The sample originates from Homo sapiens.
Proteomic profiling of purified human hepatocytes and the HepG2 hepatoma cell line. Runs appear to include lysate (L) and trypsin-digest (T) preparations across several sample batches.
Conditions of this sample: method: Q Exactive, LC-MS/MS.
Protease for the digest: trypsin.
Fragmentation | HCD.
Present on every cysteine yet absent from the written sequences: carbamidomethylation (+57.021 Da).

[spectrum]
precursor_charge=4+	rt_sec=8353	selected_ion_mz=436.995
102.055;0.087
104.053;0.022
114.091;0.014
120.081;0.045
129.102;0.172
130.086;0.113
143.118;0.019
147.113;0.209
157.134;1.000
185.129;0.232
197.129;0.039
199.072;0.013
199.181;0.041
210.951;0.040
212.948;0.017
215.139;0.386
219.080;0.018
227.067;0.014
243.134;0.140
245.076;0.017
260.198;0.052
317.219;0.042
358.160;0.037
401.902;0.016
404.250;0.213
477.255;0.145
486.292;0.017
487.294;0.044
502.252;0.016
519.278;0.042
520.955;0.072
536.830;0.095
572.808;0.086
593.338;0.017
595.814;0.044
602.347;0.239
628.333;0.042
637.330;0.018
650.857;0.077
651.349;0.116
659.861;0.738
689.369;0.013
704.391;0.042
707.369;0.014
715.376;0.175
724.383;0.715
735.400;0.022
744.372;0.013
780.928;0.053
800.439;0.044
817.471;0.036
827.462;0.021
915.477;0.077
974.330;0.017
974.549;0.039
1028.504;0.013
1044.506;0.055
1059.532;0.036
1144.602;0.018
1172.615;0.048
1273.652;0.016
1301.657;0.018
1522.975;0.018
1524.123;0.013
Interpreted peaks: 157.134 [a2], 659.861 [y12++], 724.383 [y13++], 215.139 [internal LE-CO], 602.347 [y11++], 185.129 [b2], 404.250 [y4], 147.113 [y1], 715.376 [y13-H2O++], 129.102 [y1-H2O], 243.134 [internal LE], 651.349 [y12-NH3++], 130.086 [y1-NH3], 536.830 [y10++], 102.055 [immonium E], 650.857 [y12-H2O++], 520.955 [y14+++], 780.928 [y14++], 260.198 [y2], 487.294 [y9++], 519.278 [y5], 317.219 [y3], 704.391 [y7], 358.160 [internal LED], 817.471 [y8], 104.053 [immonium M], 593.338 [y11-H2O++], 245.076 [internal ED], 401.902 [y11+++], 502.252 [y5-NH3], 227.067 [internal ED-H2O]
Call: AILEDMVRLGKDSGLK
Est. probability: 0.99
Modified residues: none; Formula: C75H133N21O24S; Theoretical neutral mass: 1743.9553 Da; Bonds covered: 13 of 15; From protein: Long-chain-fatty-acid--CoA ligase 1 (ACSL1, P33121); Position in protein: 633-648; Organism: Homo sapiens; Measured neutral mass: 1743.951 Da; Stretches of unproven order: A1-I2, G10-K11